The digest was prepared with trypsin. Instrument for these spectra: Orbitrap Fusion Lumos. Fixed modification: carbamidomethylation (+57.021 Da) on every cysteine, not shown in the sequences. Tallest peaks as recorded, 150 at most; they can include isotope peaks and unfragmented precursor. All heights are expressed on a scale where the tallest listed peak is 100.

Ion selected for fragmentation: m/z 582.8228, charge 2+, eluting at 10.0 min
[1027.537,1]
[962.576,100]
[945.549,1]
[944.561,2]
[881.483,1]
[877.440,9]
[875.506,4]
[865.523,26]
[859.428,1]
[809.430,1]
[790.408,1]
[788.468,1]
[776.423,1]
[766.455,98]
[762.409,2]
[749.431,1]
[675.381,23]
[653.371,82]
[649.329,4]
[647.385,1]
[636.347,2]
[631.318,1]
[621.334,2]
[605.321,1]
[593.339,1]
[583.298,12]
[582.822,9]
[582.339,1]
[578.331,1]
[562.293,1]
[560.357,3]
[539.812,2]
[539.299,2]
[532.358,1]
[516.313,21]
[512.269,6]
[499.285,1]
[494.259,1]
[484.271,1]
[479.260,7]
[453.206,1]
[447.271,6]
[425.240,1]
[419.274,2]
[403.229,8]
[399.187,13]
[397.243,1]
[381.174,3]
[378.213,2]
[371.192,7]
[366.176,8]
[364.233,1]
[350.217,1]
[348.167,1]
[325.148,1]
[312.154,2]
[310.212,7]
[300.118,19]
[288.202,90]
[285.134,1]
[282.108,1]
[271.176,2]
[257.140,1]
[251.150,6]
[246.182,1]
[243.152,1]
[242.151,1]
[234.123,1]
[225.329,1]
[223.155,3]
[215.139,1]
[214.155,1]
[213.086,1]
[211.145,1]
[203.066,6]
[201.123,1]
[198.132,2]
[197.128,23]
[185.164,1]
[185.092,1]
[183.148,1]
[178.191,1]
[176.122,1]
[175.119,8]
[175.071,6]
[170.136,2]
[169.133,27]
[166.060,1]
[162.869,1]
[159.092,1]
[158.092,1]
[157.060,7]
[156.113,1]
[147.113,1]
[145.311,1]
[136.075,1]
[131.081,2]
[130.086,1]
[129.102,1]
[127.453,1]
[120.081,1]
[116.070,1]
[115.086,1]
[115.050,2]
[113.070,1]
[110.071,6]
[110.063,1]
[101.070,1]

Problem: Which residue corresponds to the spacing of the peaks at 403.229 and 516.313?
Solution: Peak-to-peak difference 113.084; matches leucine or isoleucine (L/I), residue mass 113.084.

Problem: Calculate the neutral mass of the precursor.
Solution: 1163.631 Da, which is the difference m/z − 1.00728 multiplied by 2.

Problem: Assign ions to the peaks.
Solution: y1 +R = 175.119, y2 +L = 288.202, y3 +D = 403.229, y4 +I = 516.313, y5 +H = 653.371, y6 +L = 766.455, y7 +V = 865.523, y8 +P = 962.576, b2 +SD = 203.066, b3 +P = 300.118, b4 +V = 399.187, b5 +L = 512.269, b6 +H = 649.329, b7 +I = 762.409, b8 +D = 877.440, y1-NH3 = 158.092, y2-NH3 = 271.176, y4-NH3 = 499.285, y5-NH3 = 636.347, y6-NH3 = 749.431, y8-H2O = 944.561, y8-NH3 = 945.549, b3-H2O = 282.108, b4-H2O = 381.174, b5-H2O = 494.259, b6-H2O = 631.318, b8-H2O = 859.428, a2 = 175.071, a4 = 371.192, a6 = 621.334, precursor 2+ = 582.822, PV-CO internal = 169.133, DP-CO internal = 185.092, PV internal = 197.128, DP internal = 213.086, LH-CO internal = 223.155, LH internal = 251.150, PVL internal = 310.212, DPV internal = 312.154, VLH internal = 350.217, LHI internal = 364.233, HID internal = 366.176, DPVL internal = 425.240, PVLH internal = 447.271, LHID internal = 479.260, PVLHI internal = 560.357, PVLHID internal = 675.381, imm. H = 110.071, PV-CO internal isotope = 170.136, y1 isotope = 176.122, PV internal isotope = 198.132

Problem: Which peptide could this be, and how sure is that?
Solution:
- SDPVLHIDLR: firm

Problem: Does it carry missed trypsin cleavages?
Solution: There are none.